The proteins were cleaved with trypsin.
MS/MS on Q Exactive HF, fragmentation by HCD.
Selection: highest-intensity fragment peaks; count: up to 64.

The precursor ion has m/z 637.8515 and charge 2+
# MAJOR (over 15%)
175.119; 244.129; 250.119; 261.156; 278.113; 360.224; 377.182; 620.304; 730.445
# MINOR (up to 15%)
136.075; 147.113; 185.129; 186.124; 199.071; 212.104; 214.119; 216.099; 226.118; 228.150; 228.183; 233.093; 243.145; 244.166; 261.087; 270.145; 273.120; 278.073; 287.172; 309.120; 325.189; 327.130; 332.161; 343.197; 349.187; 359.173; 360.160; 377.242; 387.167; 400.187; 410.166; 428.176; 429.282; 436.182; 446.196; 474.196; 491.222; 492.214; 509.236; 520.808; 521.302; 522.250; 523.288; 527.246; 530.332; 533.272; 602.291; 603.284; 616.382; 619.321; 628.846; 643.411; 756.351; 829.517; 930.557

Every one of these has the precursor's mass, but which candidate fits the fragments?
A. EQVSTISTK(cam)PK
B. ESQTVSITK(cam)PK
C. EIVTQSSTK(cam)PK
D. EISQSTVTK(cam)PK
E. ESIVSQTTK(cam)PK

ESQTVSITK(cam)PK (B).

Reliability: 90%
Marked peaks: y1 = 147.11 | b2-H2O = 199.07 | y2 = 244.17 | b3-H2O = 327.13 | b4-H2O = 428.18 | y3 = 429.28 | b4 = 446.20 | y9-H2O++ = 520.81 | y9-NH3++ = 521.30 | b5-H2O = 527.25 | y4 = 530.33 | parent-H2O++ = 628.85 | y5 = 643.41 | y6 = 730.45 | y7 = 829.52 | y8 = 930.56